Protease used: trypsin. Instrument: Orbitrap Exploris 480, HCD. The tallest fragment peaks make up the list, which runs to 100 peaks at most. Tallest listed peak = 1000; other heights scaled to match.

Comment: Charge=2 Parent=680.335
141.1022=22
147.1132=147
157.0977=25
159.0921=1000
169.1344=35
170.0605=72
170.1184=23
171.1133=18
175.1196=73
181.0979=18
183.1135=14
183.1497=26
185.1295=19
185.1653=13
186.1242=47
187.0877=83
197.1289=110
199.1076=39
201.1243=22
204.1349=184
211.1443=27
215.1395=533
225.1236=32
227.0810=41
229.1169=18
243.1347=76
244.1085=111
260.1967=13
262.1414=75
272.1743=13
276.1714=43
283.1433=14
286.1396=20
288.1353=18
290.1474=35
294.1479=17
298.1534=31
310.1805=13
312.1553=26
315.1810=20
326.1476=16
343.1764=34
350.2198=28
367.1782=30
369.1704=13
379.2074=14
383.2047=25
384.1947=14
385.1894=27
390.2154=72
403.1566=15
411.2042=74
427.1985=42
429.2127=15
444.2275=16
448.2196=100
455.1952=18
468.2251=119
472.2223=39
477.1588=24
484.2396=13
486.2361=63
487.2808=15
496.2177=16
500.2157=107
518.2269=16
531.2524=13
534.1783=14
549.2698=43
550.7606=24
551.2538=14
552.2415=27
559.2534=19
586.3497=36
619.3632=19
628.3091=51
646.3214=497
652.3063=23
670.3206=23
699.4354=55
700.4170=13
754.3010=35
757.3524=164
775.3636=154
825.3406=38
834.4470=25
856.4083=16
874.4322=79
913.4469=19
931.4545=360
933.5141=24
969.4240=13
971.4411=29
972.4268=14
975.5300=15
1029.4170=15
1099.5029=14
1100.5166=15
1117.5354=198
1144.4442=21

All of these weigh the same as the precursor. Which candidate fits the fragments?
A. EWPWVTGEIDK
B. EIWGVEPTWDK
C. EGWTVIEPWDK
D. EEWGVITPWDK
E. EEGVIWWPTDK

Answer: B (EIWGVEPTWDK).

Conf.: confident
Peaks accounted for: 147.1132 y1, 157.0977 int GV, 159.0921 imm W, 171.1133 int PT-28, 181.0979 int PT-18, 199.1076 int PT, 201.1243 int VE-28, 215.1395 a2, 225.1236 b2-18, 229.1169 int VE, 243.1347 b2, 244.1085 int WG, 262.1414 y2, 286.1396 int GVE, 288.1353 int TW, 343.1764 int WGV, 367.1782 int PTW-18, 385.1894 int PTW, 411.2042 b3-18, 429.2127 b3, 448.2196 y3, 468.2251 b4-18, 472.2223 int WGVE, 486.2361 b4, 500.2157 int PTWD, 531.2524 y4-18, 549.2698 y4, 550.7606 y9-17^2, 628.3091 y5-18, 646.3214 y5, 757.3524 y6-18, 775.3636 y6, 874.4322 y7, 913.4469 y8-18, 931.4545 y8, 1100.5166 y9-17, 1117.5354 y9